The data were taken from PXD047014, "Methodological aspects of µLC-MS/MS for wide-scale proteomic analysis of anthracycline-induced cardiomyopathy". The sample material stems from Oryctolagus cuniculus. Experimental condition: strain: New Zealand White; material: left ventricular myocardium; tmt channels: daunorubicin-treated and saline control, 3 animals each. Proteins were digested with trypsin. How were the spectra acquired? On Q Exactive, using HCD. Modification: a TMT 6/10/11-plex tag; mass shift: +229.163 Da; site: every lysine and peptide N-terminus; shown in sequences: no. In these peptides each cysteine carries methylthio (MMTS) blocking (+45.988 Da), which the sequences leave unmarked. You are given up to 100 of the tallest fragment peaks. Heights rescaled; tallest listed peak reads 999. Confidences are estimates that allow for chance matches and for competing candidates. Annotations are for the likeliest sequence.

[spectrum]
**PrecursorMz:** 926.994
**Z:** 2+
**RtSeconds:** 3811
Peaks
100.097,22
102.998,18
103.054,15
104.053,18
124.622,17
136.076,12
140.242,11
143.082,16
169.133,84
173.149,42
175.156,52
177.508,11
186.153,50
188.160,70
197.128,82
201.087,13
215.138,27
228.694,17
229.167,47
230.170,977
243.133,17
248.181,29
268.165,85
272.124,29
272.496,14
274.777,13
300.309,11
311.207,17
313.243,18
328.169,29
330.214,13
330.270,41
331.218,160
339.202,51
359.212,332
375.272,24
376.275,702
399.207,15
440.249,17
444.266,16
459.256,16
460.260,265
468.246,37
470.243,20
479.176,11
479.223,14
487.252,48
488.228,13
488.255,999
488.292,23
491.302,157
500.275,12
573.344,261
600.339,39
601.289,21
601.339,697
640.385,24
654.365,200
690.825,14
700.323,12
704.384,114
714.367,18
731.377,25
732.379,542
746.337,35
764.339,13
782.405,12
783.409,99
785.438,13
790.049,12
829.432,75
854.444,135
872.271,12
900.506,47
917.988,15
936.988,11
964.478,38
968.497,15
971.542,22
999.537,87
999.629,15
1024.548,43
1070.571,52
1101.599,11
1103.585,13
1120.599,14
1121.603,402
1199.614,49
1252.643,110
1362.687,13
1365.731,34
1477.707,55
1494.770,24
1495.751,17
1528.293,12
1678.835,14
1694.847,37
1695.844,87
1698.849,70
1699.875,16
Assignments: y1 +K 376.28, y2 +D 491.30, y3 +Y 654.37, y4 +E 783.41, y5 +A 854.44, y7 +VA 1024.55, y8 +P 1121.60, y9 +M 1252.64, y10 +I 1365.73, y11 +E 1494.77, b1 +E 359.21, b2 +E 488.26, b3 +I 601.34, b4 +M 732.38, b5 +P 829.43, b7 +VA 999.54, b8 +A 1070.57, b9 +E 1199.61, b10 +Y 1362.69, b11 +D 1477.71, y8-H2O 1103.59, b2-H2O 470.24, b4-H2O 714.37, a1 331.22, a2 460.26, a3 573.34, a4 704.38, a7 971.54, precursor-H2O++ 917.99, internal-AA 143.08, internal-PV-CO 169.13, internal-PV 197.13, internal-AE 201.09, internal-EI-CO 215.14, internal-EI 243.13, internal-PVA 268.17, internal-AAE 272.12, internal-MPV 328.17, internal-PVAA 339.20, internal-MPVA 399.21, internal-PVAAE 468.25, internal-AEYD 479.18, M immonium 104.05, Y immonium 136.08, intact tag 230.17
Sequence: EEIMPVAAEYDK, probability 99%
Modifications: only the fixed ones
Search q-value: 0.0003
Protein match: Medium-chain specific acyl-CoA dehydrogenase, mitochondrial (ACADM, U3KM39)
Taxon: Oryctolagus cuniculus
Observed mass: 1851.973 Da
Residues the ladder does not order: V6-A7